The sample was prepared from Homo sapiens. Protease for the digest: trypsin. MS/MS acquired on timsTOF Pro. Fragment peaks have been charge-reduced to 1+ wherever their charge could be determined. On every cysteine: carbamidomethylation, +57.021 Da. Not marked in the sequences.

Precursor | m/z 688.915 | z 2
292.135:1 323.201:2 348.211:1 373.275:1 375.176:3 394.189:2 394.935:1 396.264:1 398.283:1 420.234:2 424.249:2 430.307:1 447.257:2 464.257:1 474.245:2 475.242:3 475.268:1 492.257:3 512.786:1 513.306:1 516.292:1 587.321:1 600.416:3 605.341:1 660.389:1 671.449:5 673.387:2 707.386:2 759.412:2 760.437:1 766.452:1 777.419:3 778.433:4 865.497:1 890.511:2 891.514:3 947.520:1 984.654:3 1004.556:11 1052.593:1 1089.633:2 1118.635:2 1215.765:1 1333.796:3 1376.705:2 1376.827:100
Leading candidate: (+26)-HGATVLTALGGILK
Estimated confidence: fair
Runners-up: none found
Precursor neutral mass: 1375.815 Da
Fragment matches: 373.275 (y(3)), 430.307 (y(4)), 600.416 (y(6)), 671.449 (y(7)), 984.654 (y(10)), 292.135 (b(3)), 492.257 (b(5)), 605.341 (b(6)), 777.419 (b(8)), 890.511 (b(9)), 947.520 (b(10)), 1004.556 (b(11)), 375.176 (b(4)-18), 474.245 (b(5)-18), 587.321 (b(6)-18), 759.412 (b(8)-18), 1376.827 (p)